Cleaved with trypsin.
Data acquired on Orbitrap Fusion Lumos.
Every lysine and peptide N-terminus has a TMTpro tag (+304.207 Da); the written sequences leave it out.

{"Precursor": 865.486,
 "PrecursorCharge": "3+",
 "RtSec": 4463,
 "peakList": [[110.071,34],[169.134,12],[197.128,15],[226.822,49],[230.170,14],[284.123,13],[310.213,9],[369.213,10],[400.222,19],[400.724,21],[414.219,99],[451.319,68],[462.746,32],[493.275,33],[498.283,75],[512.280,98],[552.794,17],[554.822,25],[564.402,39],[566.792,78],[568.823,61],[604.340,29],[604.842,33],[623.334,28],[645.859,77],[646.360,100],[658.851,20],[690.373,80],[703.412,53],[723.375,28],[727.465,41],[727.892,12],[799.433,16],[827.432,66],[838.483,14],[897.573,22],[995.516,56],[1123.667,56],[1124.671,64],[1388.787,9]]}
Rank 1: QAADHPVIATYPEGLYLK [very high, 99%]
Modified residues: only the fixed ones
Elemental formula: C108[13C]14H190N24[15N]4O33
Matched intensity: 65%
Bond coverage: 11 of 17
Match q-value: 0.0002
Precursor neutral mass: 2593.436 Da
Order taken from the database: Q1-D4, T10-Y11, P12-E13, G14-L15
Fragment annotation: 110.07 [immonium H]; 169.13 [PV-CO internal]; 197.13 [PV internal]; 284.12 [PEG internal]; 310.21 [PVI internal]; 414.22 [b5 2+]; 451.32 [y1]; 462.75 [b6 2+]; 512.28 [b7 2+]; 564.40 [y2]; 568.82 [b8 2+]; 604.34 [b9 2+]; 604.84 [b9 2+ isotope]; 645.86 [b10-H2O 2+]; 646.36 [b10-H2O 2+ isotope]; 690.37 [b4]; 727.47 [y3]; 799.43 [a5]; 827.43 [b5]; 897.57 [y5]; 1123.67 [y7]; 1124.67 [y7 isotope]